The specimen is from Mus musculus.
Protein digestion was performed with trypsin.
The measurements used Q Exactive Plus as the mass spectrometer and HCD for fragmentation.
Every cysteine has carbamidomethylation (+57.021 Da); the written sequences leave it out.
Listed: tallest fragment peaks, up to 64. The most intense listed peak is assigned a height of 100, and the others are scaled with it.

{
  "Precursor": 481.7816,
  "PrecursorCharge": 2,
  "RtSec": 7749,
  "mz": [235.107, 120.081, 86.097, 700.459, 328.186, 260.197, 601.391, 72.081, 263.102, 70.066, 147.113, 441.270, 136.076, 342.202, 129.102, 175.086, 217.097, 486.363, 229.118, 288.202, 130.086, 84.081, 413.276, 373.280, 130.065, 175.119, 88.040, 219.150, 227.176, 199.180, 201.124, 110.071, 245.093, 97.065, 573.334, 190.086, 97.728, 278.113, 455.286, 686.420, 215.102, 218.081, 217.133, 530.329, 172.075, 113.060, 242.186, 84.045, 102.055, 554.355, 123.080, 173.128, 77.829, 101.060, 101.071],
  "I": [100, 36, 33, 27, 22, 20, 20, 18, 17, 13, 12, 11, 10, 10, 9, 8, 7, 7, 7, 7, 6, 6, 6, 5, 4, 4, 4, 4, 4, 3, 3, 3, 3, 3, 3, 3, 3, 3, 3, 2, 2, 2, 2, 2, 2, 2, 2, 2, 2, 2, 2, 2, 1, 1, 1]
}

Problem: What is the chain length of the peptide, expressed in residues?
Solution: It contains 8 residues.

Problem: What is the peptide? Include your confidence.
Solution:
- DFVDLIIK, 99%

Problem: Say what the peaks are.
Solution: {"72.081": "Imm-V", "84.081": "Imm-K-NH3", "86.097": "Imm-L/I", "88.040": "a1", "120.081": "Imm-F", "129.102": "y1-H2O", "130.086": "y1-NH3", "147.113": "y1", "199.180": "internal-LI-CO", "201.124": "internal-DL-CO", "215.102": "internal-VD", "227.176": "internal-LI", "229.118": "internal-DL", "235.107": "a2", "242.186": "y2-H2O", "245.093": "b2-H2O", "260.197": "y2", "263.102": "b2", "328.186": "internal-VDL", "342.202": "internal-DLI", "373.280": "y3", "441.270": "internal-VDLI", "455.286": "internal-DLII", "486.363": "y4", "601.391": "y5", "700.459": "y6"}

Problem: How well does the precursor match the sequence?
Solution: The calculated m/z comes out at 481.7815, for an error of +0.2 ppm.